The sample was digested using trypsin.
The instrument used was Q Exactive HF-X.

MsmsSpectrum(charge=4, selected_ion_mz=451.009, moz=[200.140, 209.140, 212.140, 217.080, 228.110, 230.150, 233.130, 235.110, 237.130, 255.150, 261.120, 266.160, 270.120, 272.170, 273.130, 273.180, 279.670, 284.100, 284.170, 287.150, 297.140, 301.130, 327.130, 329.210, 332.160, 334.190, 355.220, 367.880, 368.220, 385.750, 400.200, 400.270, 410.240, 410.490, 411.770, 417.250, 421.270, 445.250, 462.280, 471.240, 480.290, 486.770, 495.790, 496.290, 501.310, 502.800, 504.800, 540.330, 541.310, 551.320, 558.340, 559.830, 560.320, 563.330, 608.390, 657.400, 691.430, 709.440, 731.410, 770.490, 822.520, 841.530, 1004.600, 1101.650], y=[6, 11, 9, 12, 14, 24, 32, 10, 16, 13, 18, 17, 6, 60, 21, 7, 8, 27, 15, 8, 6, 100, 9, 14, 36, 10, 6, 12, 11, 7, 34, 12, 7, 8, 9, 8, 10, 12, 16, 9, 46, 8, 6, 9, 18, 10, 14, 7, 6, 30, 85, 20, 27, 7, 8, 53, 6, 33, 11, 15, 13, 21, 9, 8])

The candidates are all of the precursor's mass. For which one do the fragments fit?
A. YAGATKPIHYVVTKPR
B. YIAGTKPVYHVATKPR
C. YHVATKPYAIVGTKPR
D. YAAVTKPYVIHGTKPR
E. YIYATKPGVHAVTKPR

C, peptide YHVATKPYAIVGTKPR. b and y ions matched: 5 for A, 4 for B, 19 for C, 7 for D and 3 for E.

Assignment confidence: 99%
Interpreted peaks:
| m/z | ion |
|---|---|
| 212.140 | TK-H2O internal |
| 230.150 | TK internal |
| 235.110 | YA internal |
| 255.150 | y2-NH3 |
| 272.170 | y2 |
| 273.130 | a2 |
| 279.670 | y5(2+) |
| 301.130 | b2 |
| 329.210 | y6(2+) |
| 332.160 | PYA internal |
| 367.880 | y10(3+) |
| 385.750 | y7(2+) |
| 400.200 | b3 |
| 400.270 | y3 |
| 421.270 | y8(2+) |
| 445.250 | PYAI internal |
| 471.240 | b4 |
| 501.310 | y4 |
| 502.800 | y9(2+) |
| 540.330 | y5-H2O |
| 541.310 | y5-NH3 |
| 551.320 | y10(2+) |
| 558.340 | y5 |
| 657.400 | y6 |
| 770.490 | y7 |
| 841.530 | y8 |
| 1004.600 | y9 |
| 1101.650 | y10 |